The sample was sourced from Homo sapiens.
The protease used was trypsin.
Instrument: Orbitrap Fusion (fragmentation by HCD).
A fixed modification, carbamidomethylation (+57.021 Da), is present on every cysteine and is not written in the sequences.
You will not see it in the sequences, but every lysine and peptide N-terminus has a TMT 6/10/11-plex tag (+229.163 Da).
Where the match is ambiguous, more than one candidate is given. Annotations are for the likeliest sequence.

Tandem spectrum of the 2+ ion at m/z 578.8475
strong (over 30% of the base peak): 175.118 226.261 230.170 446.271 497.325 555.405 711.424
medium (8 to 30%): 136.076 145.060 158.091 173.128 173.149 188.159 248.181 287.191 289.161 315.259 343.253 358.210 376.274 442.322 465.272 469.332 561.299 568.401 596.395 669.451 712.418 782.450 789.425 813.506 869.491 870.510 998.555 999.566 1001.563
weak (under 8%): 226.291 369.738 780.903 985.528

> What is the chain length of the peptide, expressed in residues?
Residue count: 9.

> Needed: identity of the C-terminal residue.
Arginine [R].

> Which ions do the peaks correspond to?
158.091 (y_1-NH3), 175.118 (y_1), 230.170 (cleaved tag), 287.191 (b_1), 358.210 (y_3-NH3), 446.271 (y_4), 469.332 (a_3), 497.325 (b_3), 561.299 (y_5), 568.401 (a_4), 596.395 (b_4), 711.424 (b_5), 782.450 (b_6), 869.491 (b_7), 870.510 (y_8)

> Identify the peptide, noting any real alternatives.
1) GPLVN[Deamidated]ASLR: 99%

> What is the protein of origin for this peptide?
Protein arginine N-methyltransferase 5 (PRMT5, O14744), residues 369 to 377.

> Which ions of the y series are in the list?
y1, y4, y5 and y8.

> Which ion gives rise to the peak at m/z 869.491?
m/z 869.491 is labelled b_7, which refers to the first 7 residues (GPLVNAS), charge 1+.